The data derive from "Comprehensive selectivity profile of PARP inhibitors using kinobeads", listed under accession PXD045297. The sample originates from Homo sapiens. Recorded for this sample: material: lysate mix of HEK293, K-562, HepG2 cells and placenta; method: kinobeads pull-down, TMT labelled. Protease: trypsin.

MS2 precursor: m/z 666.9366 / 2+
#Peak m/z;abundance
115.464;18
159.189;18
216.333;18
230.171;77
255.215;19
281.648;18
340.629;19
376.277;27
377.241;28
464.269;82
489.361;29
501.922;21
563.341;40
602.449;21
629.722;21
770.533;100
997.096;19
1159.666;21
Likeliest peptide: (+229.16)-FSVPAILK(+229.16) (99%)
Modified residues: a TMT 6/10/11-plex tag on the N-terminus and a TMT 6/10/11-plex tag on K8
Error: +0.3 ppm
Share of listed intensity explained: 68%
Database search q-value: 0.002
Source protein: Ribosyldihydronicotinamide dehydrogenase [quinone] (NQO2, P16083)
Organism: Homo sapiens
Precursor neutral mass: 1331.859 Da
Annotated peaks: y1 (376.277), y2 (489.361), y3 (602.449), y5 (770.533), b1 (377.241), b2 (464.269), b3 (563.341), whole tag (230.171)